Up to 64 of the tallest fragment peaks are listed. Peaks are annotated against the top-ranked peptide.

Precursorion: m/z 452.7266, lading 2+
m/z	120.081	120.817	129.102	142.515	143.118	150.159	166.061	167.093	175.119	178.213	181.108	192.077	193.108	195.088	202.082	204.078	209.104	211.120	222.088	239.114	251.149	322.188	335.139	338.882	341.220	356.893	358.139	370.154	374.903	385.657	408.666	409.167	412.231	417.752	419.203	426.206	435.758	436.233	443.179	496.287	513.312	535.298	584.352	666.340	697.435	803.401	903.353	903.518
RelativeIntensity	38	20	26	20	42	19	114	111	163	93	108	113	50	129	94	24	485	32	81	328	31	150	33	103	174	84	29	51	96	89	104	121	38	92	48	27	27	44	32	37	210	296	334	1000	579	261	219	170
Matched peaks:
mz,ion
175.12,y1 +R
436.23,y3 +FN
535.30,y4 +V
666.34,y5 +M
803.40,y6 +H
239.11,b2 +TH
370.15,b3 +M
419.20,y3-NH3
211.12,a2
120.08,imm. F
Likeliest peptide: THMVFNR
Match probability: 98%
Molecular formula: C39H61N13O10S | Calculated monoisotopic mass: 903.4385 Da | Cleavages seen: 5 of 6 | Stretches of unproven order: F5-N6

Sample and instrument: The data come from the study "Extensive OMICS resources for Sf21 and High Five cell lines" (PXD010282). Organisms in this study: Spodoptera frugiperda and Trichoplusia ni. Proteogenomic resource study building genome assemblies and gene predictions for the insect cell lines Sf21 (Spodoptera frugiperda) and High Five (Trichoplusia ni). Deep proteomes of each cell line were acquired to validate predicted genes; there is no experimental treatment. The sample: strain: High Five; material: cells; extract: tryptic peptides, high pH reversed-phase prefractionated; method: MaxQuant Andromeda peak list, HCD FTMS. Digestion of the proteins employed trypsin. Peaks come from MaxQuant's processed lists, in which most multiply charged fragments are given as 1+.